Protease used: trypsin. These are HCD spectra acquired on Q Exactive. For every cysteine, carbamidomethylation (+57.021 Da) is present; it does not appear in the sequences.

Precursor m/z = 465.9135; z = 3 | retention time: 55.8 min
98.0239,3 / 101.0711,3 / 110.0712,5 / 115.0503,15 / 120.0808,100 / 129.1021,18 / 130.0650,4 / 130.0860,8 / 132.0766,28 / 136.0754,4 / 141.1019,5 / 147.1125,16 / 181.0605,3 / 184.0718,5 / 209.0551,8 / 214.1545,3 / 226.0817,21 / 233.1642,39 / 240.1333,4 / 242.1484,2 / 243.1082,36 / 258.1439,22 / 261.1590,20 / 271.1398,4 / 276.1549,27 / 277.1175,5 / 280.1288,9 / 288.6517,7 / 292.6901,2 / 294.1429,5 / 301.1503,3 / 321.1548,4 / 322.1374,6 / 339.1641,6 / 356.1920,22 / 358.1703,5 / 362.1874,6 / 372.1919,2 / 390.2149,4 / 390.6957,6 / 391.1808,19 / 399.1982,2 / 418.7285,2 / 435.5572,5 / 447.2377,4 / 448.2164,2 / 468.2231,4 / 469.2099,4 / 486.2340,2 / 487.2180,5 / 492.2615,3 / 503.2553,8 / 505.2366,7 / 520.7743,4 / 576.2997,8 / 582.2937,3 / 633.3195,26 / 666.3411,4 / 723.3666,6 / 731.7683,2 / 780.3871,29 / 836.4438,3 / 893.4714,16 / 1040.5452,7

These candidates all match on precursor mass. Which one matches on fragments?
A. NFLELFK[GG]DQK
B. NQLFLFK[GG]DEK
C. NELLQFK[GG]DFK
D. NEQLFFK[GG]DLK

Answer: B (NQLFLFK[GG]DEK). Matches among the b and y ions: 1 for A, 13 for B, 1 for C and 1 for D.

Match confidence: 0.99
Assigned peaks: 101.0711 Imm-Q, 120.0808 Imm-F, 129.1021 y1-H2O+, 130.0860 y1-NH3+, 147.1125 y1+, 214.1545 internal QL-CO, 226.0817 b2-NH3+, 233.1642 internal LF-CO, 242.1484 internal QL, 243.1082 b2+, 258.1439 y2-H2O+, 261.1590 internal LF, 276.1549 y2+, 339.1641 b3-NH3+, 356.1920 b3+, 358.1703 internal K[GG]D, 390.2149 internal FK[GG], 390.6957 y5++, 391.1808 y3+, 447.2377 y6++, 486.2340 b4-NH3+, 503.2553 b4+, 505.2366 internal FK[GG]D, 520.7743 y7++, 633.3195 y4+, 780.3871 y5+, 893.4714 y6+, 1040.5452 y7+